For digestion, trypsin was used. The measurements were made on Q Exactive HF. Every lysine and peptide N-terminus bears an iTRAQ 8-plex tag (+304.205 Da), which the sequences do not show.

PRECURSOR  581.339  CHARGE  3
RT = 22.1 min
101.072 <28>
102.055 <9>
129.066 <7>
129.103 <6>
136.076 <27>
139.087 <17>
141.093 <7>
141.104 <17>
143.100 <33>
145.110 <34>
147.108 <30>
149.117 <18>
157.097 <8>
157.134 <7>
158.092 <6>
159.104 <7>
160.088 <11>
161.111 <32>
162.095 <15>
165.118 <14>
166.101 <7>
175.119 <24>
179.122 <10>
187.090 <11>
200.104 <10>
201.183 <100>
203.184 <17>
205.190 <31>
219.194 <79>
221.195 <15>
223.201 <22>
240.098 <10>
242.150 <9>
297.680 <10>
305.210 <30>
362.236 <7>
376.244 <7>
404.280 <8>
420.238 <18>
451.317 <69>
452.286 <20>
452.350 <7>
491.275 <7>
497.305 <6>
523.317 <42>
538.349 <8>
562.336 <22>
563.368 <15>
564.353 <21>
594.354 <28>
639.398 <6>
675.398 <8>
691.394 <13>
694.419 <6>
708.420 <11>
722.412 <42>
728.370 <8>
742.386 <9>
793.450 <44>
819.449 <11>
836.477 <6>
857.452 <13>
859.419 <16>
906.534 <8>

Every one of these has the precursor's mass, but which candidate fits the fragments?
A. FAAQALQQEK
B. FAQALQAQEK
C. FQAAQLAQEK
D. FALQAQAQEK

Pick A, FAAQALQQEK.

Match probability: 99%
Ions assigned: immonium Q (101.07) | immonium E (102.06) | whole tag (305.21) | y_1 (451.32) | b_2 (523.32) | b_3 (594.35) | y_3-NH3 (691.39) | a_4 (694.42) | y_3 (708.42) | b_4 (722.41) | b_5 (793.45) | y_4-NH3 (819.45) | y_4 (836.48) | b_6 (906.53)